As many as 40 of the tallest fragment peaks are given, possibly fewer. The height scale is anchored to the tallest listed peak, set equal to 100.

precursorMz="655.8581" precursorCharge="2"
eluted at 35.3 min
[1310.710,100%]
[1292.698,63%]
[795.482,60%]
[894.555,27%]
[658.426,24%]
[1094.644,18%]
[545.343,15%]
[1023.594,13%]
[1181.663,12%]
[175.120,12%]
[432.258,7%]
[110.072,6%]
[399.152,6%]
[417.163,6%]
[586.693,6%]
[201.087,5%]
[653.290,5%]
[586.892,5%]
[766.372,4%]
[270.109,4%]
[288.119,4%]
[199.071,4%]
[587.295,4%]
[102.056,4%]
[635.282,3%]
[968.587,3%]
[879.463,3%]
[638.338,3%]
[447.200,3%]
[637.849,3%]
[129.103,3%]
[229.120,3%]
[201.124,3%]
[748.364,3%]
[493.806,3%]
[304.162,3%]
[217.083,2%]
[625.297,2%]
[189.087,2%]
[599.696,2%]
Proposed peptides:
1. ESAEVHLIKER	0.99
Mods: none | Chemical formula: C56H95N17O19 | Error: +2.0 ppm | Matched intensity: 79% | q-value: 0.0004 | From protein: Coiled-coil domain-containing protein 92 (CCDC92, Q53HC0)
Fragment matches: 102.056 a1, 110.072 imm. H, 175.120 y1, 189.087 a2, 199.071 b2-18, 201.087 internal AE, 201.124 internal EV-28, 217.083 b2, 229.120 internal EV, 270.109 b3-18, 288.119 b3, 304.162 y2, 399.152 b4-18, 417.163 b4, 432.258 y3, 545.343 y4, 625.297 a6, 635.282 b6-18, 653.290 b6, 658.426 y5, 748.364 b7-18, 766.372 b7, 795.482 y6, 879.463 b8, 894.555 y7, 1023.594 y8, 1094.644 y9, 1181.663 y10, 1310.710 precursor

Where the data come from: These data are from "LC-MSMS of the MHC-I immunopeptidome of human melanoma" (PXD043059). The biological source of the sample is Homo sapiens. Recorded for this sample: extract: MHC class I immunoprecipitated peptides. Protease digestion: not performed. Which instrument? orbitrap.